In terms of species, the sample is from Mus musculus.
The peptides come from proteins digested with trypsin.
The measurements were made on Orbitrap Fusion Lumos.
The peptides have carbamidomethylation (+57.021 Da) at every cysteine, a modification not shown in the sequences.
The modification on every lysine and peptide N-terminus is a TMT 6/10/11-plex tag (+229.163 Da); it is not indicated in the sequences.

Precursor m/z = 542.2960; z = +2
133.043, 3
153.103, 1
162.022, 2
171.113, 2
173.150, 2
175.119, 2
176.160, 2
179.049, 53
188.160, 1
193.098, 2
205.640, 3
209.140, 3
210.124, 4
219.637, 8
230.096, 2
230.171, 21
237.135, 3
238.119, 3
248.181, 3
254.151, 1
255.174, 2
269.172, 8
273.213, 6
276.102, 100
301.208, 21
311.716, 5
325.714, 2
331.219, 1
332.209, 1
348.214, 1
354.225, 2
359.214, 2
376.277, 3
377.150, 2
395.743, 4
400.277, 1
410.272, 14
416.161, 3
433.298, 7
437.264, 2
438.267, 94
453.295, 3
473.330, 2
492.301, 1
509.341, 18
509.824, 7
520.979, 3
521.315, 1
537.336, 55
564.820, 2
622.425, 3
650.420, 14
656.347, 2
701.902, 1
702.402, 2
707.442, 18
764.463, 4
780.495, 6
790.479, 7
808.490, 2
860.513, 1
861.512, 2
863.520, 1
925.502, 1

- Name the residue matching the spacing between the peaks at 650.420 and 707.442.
  With a residue mass of 57.021, glycine (G) matches the gap of 57.022.

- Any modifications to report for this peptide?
  None.

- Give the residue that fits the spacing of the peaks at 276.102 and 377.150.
  Peak-to-peak difference 101.048; matches threonine (T), residue mass 101.048.

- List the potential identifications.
  AHVIGTPC
Confidence in the match: 99%

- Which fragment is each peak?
  179.05 y1, 276.10 y2, 377.15 y3, 301.21 b1, 438.27 b2, 537.34 b3, 650.42 b4, 325.71 b4++, 707.44 b5, 354.23 b5++, 808.49 b6, 416.16 y4-H2O, 790.48 b6-H2O, 395.74 b6-H2O++, 273.21 a1, 410.27 a2, 509.34 a3, 622.43 a4, 780.50 a6, 171.11 internal IG, 209.14 internal HV-CO, 237.14 internal HV, 133.04 imm C(cam), 230.17 intact tag

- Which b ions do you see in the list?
  b1, b2, b3, b4, b5 and b6.

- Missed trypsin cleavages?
  None.

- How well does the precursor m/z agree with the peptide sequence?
  The error is +2.7 ppm, given a calculated m/z of 542.2946.

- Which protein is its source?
  Oligodendrocyte-myelin glycoprotein (Omg, Q63912), residues 247 to 254.